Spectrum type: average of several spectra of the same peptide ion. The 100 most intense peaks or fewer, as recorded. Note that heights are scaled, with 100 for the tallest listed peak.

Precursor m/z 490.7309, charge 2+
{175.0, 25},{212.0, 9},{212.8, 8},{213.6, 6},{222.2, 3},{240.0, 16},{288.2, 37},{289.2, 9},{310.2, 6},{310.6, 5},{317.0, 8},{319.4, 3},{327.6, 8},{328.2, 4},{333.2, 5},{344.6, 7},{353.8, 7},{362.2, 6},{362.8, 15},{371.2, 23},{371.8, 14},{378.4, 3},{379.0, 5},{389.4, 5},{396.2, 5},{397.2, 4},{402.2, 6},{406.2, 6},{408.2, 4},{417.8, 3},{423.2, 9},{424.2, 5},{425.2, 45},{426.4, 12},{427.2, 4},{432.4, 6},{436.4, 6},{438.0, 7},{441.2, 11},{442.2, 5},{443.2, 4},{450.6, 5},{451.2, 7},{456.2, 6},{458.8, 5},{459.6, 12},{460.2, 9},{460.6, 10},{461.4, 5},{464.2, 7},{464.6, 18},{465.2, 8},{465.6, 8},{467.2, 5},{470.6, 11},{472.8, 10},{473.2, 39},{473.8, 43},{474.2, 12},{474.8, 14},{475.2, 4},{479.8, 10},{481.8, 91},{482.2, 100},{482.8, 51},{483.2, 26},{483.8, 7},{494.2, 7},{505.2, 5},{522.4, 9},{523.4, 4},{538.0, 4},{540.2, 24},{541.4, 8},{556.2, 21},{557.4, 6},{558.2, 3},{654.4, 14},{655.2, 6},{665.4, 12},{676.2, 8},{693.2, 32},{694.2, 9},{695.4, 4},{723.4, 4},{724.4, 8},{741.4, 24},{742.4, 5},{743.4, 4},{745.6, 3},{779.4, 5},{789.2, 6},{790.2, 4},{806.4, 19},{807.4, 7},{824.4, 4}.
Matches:
- Q(-17.03)QSNDHLR, 99%
Share of listed intensity explained: 40% | Order not fixed by the main ion series: Q1-Q2
Peaks accounted for: 481.8 (precursor-H2O++), 425.2 (y3), 288.2 (y2), 693.2 (b6), 175.0 (y1), 540.2 (y4), 741.4 (y6), 371.2 (y6++), 556.2 (b5), 806.4 (b7), 240.0 (b2), 654.4 (y5), 426.4 (y3 isotope), 441.2 (b4), 212.0 (a2), 694.2 (b6 isotope), 423.2 (b4-H2O), 327.6 (y5++), 724.4 (y6-NH3), 676.2 (b6-NH3), 807.4 (b7 isotope), 310.2 (b3-NH3), 742.4 (y6 isotope), 723.4 (y6-H2O), 408.2 (y3-NH3), 222.2 (b2-H2O)

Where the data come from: Source organism: Danio rerio. How were the ions fragmented? By CID. Fragment masses are of low resolution, good to about 0.5 m/z.